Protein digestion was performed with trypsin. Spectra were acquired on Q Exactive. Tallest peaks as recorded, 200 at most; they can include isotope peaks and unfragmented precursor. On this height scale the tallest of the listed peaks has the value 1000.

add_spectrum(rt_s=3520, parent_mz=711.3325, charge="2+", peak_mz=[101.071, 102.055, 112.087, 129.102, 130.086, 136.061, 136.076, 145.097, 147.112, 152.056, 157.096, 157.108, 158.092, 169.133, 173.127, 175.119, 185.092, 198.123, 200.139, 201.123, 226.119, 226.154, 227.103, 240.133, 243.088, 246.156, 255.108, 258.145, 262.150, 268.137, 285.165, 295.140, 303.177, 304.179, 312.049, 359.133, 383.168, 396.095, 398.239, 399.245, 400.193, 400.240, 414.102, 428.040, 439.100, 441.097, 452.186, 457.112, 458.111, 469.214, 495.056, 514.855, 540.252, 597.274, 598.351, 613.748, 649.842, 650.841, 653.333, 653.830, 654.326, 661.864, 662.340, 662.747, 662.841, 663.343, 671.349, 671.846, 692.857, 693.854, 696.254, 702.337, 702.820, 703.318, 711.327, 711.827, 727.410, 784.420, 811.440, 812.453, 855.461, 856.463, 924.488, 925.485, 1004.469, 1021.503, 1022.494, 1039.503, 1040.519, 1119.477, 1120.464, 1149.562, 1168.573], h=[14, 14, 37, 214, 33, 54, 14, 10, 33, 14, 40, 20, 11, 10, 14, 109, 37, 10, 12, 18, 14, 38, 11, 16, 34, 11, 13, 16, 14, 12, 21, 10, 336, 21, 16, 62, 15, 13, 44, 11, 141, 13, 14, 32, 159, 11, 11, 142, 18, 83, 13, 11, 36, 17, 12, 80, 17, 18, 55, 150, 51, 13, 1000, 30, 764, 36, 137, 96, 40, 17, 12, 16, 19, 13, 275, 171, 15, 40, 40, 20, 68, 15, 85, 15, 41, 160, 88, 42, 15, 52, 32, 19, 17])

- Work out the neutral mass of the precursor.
  The value is 1420.650 Da, the product of (m/z − 1.00728) and 2.

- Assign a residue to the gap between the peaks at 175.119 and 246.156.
  Spacing 71.037 -> alanine (A), residue mass 71.037.

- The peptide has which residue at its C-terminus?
  It is arginine (R).

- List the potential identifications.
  {"RQDS[Phospho]AGPVLDGAR": 0.99}

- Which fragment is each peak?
  parent-98(2+) = 662.340, parent-98(2+) iso1 = 662.841, y(3) = 303.177, parent(2+) = 711.327, parent(2+) iso1 = 711.827, b(10)-98 = 1021.503, b(3) = 400.193, y(1) = 175.119, y(10)-98 = 924.488, b(4)-98 = 469.214, y(9) = 855.461, b(10) = 1119.477, y(11)-98 = 1039.503, b(9) = 1004.469, y(8) = 784.420, imm R-17 = 112.087, parent-98(2+) iso2 = 663.343, b(5)-98 = 540.252, y(11)-17 = 1120.464, y(3) iso1 = 304.179, b(2) = 285.165, y(1)-18 = 157.108, parent-17(2+) = 702.820, b(12)-98 = 1149.562, b(6)-98 = 597.274, parent-18(2+) = 702.337, b(3)-17 = 383.168, y(7) = 727.410, y(10)-98 iso1 = 925.485, y(9) iso1 = 856.463, imm Q = 101.071, internal AGP = 226.119, parent-17(2+) iso1 = 703.318, b(2)-17 = 268.137, y(2) = 246.156, y(1)-17 = 158.092